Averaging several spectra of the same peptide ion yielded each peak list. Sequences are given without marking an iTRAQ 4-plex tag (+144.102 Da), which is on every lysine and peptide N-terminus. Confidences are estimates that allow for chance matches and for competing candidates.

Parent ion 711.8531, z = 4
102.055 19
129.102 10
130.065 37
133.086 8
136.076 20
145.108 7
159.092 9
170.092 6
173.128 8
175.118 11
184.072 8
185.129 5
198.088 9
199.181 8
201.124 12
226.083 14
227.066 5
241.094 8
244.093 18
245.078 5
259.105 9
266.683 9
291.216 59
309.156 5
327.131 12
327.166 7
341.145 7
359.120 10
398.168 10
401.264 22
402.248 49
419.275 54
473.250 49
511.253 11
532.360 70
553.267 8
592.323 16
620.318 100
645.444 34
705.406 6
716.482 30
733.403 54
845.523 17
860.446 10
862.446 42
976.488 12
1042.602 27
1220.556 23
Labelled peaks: 291.216 y1 +K | 419.275 y2 +Q | 532.360 y3 +L | 266.683 y3^2+ | 645.444 y4 +L | 716.482 y5 +A | 845.523 y6 +E | 473.250 b3 +QEA | 620.318 b4 +F | 733.403 b5 +L | 862.446 b6 +E | 976.488 b7 +N | 1220.556 b9 +ED | 401.264 y2-H2O | 402.248 y2-NH3 | 1042.602 y9-H3PO4 | 592.323 a4 | 705.406 a5 | 173.128 internal-SL-CO | 185.129 internal-AL | 201.124 internal-SL | 226.083 internal-EN-H2O | 227.066 internal-ED-H2O | 241.094 internal-GNS-H2O | 244.093 internal-EN | 245.078 internal-ED | 259.105 internal-GNS | 359.120 internal-NED | 102.055 immonium E | 145.108 intact tag
Candidate: QEAFLENEDLGNSLGS[+79.9663]AEALLQK
Confidence: 0.75
Alternative assignments: QEAFLENEDLGNS[+79.9663]LGSAEALLQK, probability 0.25

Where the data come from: Species: Plasmodium falciparum. Fragmentation method: HCD.